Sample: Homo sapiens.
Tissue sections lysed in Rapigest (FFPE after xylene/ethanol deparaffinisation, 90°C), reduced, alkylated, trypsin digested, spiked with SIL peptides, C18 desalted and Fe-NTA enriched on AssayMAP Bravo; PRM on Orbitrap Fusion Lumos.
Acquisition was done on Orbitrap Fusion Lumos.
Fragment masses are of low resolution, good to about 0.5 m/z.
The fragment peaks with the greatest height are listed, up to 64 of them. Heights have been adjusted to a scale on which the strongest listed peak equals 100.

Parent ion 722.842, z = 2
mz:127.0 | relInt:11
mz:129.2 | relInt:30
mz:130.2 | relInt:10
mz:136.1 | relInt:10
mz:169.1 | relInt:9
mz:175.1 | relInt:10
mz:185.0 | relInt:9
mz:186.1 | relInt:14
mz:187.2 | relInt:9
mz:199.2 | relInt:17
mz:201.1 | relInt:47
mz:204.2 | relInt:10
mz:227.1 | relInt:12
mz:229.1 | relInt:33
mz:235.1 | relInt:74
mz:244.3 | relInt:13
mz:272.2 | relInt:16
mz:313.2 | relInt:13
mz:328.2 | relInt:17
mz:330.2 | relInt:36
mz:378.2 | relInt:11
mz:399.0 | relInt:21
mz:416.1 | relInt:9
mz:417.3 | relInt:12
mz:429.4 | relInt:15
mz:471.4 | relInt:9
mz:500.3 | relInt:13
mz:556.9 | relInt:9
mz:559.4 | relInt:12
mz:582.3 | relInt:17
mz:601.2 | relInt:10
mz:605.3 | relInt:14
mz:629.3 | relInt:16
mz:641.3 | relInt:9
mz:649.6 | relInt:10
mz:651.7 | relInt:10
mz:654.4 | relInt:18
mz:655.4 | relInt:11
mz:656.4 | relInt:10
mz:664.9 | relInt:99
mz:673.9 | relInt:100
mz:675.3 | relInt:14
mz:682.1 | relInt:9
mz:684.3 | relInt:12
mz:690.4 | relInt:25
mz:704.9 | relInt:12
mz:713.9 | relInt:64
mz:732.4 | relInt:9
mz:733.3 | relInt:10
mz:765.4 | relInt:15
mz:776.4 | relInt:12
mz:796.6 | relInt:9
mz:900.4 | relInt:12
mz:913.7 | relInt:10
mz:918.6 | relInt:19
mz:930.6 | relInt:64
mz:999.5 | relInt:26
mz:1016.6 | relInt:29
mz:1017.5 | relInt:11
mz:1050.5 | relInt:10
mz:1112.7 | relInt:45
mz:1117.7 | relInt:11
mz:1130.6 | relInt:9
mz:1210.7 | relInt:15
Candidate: HPLS[Phospho]PGFGAAGTPR
Posterior probability: 99%
Elemental formula: C61H94N19O20P
Calculated mass: 1443.6660 Da
Intensity explained: 40%
Bonds covered: 7 of 13
From protein: PML-RARA-regulated adapter molecule 1 (PRAM1, Q96QH2)
Species: Homo sapiens
Precursor neutral mass: 1443.669 Da
Identified fragments: p-H3PO4^2 (673.9); b2 (235.1); p-H2O^2 (713.9); y10 (930.6); y12-H3PO4 (1112.7); b3-H2O (330.2); y11-H3PO4 (999.5); y13^2 (654.4); y7 (629.3); y2 (272.2); y12 (1210.7); y8 (776.4); b4-H3PO4 (417.3); y1 (175.1); a6 (641.3)